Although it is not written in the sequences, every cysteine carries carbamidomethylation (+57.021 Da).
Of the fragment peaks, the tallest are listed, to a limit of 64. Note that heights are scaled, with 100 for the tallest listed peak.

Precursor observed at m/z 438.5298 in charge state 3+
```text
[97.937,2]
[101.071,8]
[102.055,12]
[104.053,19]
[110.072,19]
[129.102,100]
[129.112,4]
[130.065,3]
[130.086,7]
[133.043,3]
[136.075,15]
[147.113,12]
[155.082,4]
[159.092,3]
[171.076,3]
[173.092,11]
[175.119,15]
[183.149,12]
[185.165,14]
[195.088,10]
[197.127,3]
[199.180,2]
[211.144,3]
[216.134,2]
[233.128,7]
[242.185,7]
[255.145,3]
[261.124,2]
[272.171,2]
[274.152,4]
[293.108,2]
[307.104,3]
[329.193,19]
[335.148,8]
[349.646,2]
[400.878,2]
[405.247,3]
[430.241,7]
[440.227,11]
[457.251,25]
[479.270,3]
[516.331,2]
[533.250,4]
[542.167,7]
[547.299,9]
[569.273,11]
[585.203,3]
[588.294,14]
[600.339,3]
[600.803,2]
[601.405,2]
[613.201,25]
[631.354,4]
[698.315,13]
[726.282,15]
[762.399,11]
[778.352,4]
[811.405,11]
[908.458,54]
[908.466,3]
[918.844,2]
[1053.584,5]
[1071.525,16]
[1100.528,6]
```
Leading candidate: CEHDAIMQGPR, 99%
Molecular formula: C52H84N18O18S2; Calculated monoisotopic mass: 1312.5652 Da; Precursor mass error: +1.8 ppm; Explained intensity: 33%; Cleavages seen: 7 of 10; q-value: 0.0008; From protein: Eukaryotic translation initiation factor 3 subunit D (v1g235689, A7SMR1); Precursor neutral mass: 1312.568 Da; Stretches of unproven order: C1-D4
Peaks accounted for:
175.119	y1 +R
272.171	y2 +P
329.193	y3 +G
457.251	y4 +Q
588.294	y5 +M
542.167	b4
613.201	b5 +A
307.104	b5²⁺
726.282	b6 +I
255.145	y2-NH3
440.227	y4-NH3
133.043	a1
585.203	a5
101.071	Q immonium
102.055	E immonium
104.053	M immonium
110.072	H immonium
129.112	R immonium

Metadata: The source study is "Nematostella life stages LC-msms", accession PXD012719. The sample was taken from Nematostella vectensis. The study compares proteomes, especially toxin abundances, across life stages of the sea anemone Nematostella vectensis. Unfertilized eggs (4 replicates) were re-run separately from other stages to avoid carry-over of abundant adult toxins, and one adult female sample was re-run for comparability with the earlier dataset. Digestion protease: trypsin. The instrument used was Q Exactive. Multiply charged fragments may be listed at their singly charged m/z, since the data were charge-deconvoluted.